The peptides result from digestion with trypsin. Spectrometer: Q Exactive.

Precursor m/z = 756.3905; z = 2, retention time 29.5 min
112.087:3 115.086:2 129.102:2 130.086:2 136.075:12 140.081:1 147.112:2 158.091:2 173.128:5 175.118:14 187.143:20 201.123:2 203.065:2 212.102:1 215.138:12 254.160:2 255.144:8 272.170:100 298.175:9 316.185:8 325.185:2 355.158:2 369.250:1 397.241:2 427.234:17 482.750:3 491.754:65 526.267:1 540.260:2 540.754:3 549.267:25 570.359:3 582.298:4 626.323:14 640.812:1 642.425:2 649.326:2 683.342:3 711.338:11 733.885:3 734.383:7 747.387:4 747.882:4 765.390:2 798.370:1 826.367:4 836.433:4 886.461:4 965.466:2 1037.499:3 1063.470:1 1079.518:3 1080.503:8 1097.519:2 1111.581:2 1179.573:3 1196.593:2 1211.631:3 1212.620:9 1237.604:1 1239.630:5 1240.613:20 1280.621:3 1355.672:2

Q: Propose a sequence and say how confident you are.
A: TLTVN(deam)EARPQEPR - high, 99%

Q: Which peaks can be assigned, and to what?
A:
112.09 imm(R-NH3)
158.09 y1-NH3
173.13 TV-CO internal
175.12 y1
187.14 a2
201.12 TV internal
215.14 b2
254.16 y2-H2O
255.14 y2-NH3
272.17 y2
298.18 b3-H2O
316.19 b3
355.16 PQE internal
397.24 b4-H2O
427.23 y7++
482.75 y8-H2O++
491.75 y8++
540.26 y9-H2O++
540.75 y9-NH3++
549.27 y9++
626.32 y5
640.81 y11-NH3++
649.33 y11++
747.39 parent-H2O++
747.88 parent-NH3++
765.39 y6-NH3
836.43 y7-NH3
886.46 b8
965.47 y8-NH3
1079.52 y9-H2O
1080.50 y9-NH3
1097.52 y9
1179.57 y10-NH3
1196.59 y10
1212.62 a11
1240.61 b11
1280.62 y11-NH3

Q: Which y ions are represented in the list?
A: y1, y2, y5, y7, y8, y9, y10 and y11.